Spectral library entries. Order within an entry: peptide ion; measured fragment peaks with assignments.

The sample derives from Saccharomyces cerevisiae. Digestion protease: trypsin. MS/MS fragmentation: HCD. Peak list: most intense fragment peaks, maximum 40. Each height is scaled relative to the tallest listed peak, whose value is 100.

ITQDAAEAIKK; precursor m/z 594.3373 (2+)
101.071 13 imm. Q
129.103 31 y1-H2O
147.114 13 y1
149.046 15
157.098 13
175.120 18
185.093 9
187.145 17 a2
215.141 13 b2
221.085 27
222.086 13
239.096 19
275.209 9 y2
281.053 12
285.011 53
287.009 20
299.063 23
301.061 9
316.187 21
355.072 100
357.070 68
438.222 11
478.763 15 y9-NH3++
537.794 9 y10++
542.757 9
551.269 15
558.204 9
579.782 16
585.775 14
586.272 17
631.366 12
659.413 10 y6
729.369 9
730.459 8 y7
845.478 28 y8
913.555 9
956.506 8 y9-NH3
973.533 15 y9
987.458 8
1074.575 10 y10
Estimated probability: 99%

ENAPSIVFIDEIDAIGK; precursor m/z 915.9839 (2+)
120.081 13 imm. F
129.103 11 y1-H2O
157.098 16 int. PS-CO
167.082 25 int. PS-H2O
185.093 32 int. PS
204.135 41 y2
226.083 48 b2-H2O
244.094 59 b2
269.126 16
270.182 10
280.167 28 int. PSI-H2O
297.120 26 b3-H2O
298.178 39 int. PSI
315.131 24 b3
317.220 14 y3
369.258 11
388.258 21 y4
397.247 27 int. PSIV
463.196 19
464.184 11
481.206 12 b5-H2O
503.285 20 y5
505.231 13 int. FIDE
544.228 13
544.316 13 int. PSIVF
576.281 16
577.267 14
594.289 15 b6-H2O
616.375 11 y6
745.416 17 y7
804.382 19
860.440 44 y8
903.450 12
973.525 43 y9
1120.593 100 y10
1219.662 68 y11
1332.744 13 y12
1419.780 15 y13
1420.765 12
1516.833 29 y14
Estimated probability: 99%

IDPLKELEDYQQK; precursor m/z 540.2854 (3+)
101.072 11 imm. Q
129.103 63 y1-H2O
136.076 16 imm. Y
147.113 11 y1
155.082 10
171.150 16
183.114 18
183.150 37
185.166 10
199.145 16
199.180 11
201.124 48 a2
211.145 18
213.161 19
227.177 19
229.119 62 b2
240.136 9
242.187 10
258.145 14 y2-NH3
314.172 100
328.188 63
342.204 64
399.267 18
427.257 30
441.273 32
464.249 10 y11+++
468.283 16 int. PLKE
488.249 13
566.297 19 y4
590.799 19 y9++
601.331 11
647.343 10 y10++
681.322 19 y5
695.868 22 y11++
716.358 22
810.366 12 y6
923.451 16 y7
983.520 15
1052.495 30 y8
1180.591 14 y9
Estimated probability: 99%